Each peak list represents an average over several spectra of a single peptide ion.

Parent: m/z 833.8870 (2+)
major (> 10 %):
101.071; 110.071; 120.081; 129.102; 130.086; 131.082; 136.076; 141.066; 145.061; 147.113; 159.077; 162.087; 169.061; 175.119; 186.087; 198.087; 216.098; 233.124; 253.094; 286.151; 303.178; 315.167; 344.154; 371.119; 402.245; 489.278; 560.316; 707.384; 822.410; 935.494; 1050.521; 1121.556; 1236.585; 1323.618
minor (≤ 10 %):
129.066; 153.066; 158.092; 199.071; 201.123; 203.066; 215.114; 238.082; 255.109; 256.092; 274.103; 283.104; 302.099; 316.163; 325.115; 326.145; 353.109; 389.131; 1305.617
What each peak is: [(101.07, "imm. Q"), (120.08, "imm. F"), (131.08, "a2"), (141.07, "b2-H2O"), (145.06, "internal SG"), (158.09, "y1-NH3"), (159.08, "b2"), (175.12, "y1"), (186.09, "internal GQ"), (198.09, "b3-H2O"), (203.07, "internal SD"), (216.10, "b3"), (256.09, "internal SDA-H2O"), (274.10, "internal SDA"), (286.15, "y2-NH3"), (302.10, "internal DAD"), (303.18, "y2"), (315.17, "internal SVQ"), (316.16, "a4"), (326.15, "b4-H2O"), (344.15, "b4"), (389.13, "internal SDAD"), (402.25, "y3"), (489.28, "y4"), (560.32, "y5"), (707.38, "y6"), (822.41, "y7"), (935.49, "y8"), (1050.52, "y9"), (1121.56, "y10"), (1236.59, "y11"), (1305.62, "y12-H2O"), (1323.62, "y12")]
Possible peptides:
1. ASGQSDADLDFASVQR - 99%
Modified residues: none; Elemental formula: C68H107N21O28; Theoretical neutral mass: 1665.7594 Da; Source protein: Phosphoribosylformylglycinamidine synthase (purL, P15254); Species: Escherichia coli; Stretches of unproven order: A1-S2

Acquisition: The sample material stems from Escherichia coli. Note that fragmentation was by HCD.